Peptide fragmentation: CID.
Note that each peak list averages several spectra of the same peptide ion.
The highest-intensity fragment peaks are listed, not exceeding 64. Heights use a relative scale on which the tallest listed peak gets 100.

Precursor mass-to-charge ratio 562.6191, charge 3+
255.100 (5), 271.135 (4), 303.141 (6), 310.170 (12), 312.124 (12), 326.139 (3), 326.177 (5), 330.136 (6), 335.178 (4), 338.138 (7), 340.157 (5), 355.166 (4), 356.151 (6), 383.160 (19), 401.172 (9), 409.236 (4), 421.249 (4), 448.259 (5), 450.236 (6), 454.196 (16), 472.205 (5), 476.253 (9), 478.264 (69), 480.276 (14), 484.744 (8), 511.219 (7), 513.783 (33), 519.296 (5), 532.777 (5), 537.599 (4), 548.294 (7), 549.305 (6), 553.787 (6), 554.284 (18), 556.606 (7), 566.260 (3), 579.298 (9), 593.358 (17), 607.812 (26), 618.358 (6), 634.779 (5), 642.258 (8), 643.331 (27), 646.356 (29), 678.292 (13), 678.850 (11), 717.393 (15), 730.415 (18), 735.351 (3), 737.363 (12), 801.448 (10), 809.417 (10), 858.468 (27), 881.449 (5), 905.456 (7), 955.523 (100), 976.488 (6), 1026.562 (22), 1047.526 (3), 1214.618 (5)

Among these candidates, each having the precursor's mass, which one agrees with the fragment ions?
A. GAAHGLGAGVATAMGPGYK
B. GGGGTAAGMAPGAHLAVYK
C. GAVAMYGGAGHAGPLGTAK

Answer: B
b and y ions that find a matching peak: 1 for A, 19 for B and 0 for C.

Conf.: very strong, 99%
Explained peaks: 310.170 (y2); 409.236 (y3); 480.276 (y4); 593.358 (y5); 730.415 (y6); 801.448 (y7); 858.468 (y8); 955.523 (y9); 478.264 (y9++); 1026.562 (y10); 513.783 (y10++); 579.298 (y11++); 1214.618 (y12); 607.812 (y12++); 643.331 (y13++); 678.850 (y14++); 330.136 (b5); 401.172 (b6); 472.205 (b7); 312.124 (b5-H2O); 383.160 (b6-H2O); 454.196 (b7-H2O); 511.219 (b8-H2O); 642.258 (b9-H2O); 556.606 (precursor-H2O+++); 421.249 (int. HLAV); 476.253 (int. PGAHL)